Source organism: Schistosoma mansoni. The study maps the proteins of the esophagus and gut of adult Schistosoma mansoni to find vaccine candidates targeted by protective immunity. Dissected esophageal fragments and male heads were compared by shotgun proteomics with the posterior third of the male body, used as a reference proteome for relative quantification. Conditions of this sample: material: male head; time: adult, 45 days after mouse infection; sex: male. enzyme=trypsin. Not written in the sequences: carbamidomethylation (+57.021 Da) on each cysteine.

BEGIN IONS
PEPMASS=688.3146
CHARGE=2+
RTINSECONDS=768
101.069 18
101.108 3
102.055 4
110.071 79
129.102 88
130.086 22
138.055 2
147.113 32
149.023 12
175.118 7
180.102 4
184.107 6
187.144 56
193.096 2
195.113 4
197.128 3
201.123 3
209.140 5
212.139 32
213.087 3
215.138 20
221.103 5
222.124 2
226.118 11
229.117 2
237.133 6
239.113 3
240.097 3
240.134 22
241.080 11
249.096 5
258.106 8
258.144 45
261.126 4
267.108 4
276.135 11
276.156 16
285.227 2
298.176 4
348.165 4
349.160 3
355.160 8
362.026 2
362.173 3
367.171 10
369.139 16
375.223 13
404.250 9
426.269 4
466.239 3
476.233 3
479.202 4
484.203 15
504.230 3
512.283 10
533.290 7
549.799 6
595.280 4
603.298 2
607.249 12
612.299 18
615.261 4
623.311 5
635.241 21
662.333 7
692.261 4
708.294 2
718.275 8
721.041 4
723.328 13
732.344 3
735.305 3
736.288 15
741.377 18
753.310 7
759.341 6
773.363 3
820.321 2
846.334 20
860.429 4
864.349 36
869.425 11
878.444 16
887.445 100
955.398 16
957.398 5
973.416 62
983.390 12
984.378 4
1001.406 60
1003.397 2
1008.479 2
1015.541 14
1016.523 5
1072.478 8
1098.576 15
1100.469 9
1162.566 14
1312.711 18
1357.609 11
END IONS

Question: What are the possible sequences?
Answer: [-17.0265]-QEQEHTQHVEK
Posterior probability: 0.99

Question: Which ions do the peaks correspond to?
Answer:
147.113: y(1)
276.156: y(2)
375.223: y(3)
512.283: y(4)
741.377: y(6)
878.444: y(7)
241.080: b(2)
369.139: b(3)
635.241: b(5)
736.288: b(6)
864.349: b(7)
1001.406: b(8)
1100.469: b(9)
615.261: b(10)^2
129.102: y(1)-H2O
130.086: y(1)-NH3
258.144: y(2)-H2O
623.311: y(5)-NH3
860.429: y(7)-H2O
718.275: b(6)-H2O
846.334: b(7)-H2O
983.390: b(8)-H2O
984.378: b(8)-NH3
213.087: a(2)
607.249: a(5)
708.294: a(6)
973.416: a(8)
1072.478: a(9)
349.160: internal HTQ-H2O
367.171: internal HTQ
466.239: internal TQHV
504.230: internal HTQH
101.108: imm. K
102.055: imm. E
110.071: imm. H
Likely co-fragmented peptide: TLM[+15.9949]KPQEEKEK, charge 2, m/z 688.86; its peaks: b(2) 215.138, b(3) 362.173, y(3) 404.250, y(4) 533.290, y(5) 662.333, y(7) 887.445, y(8) 1015.541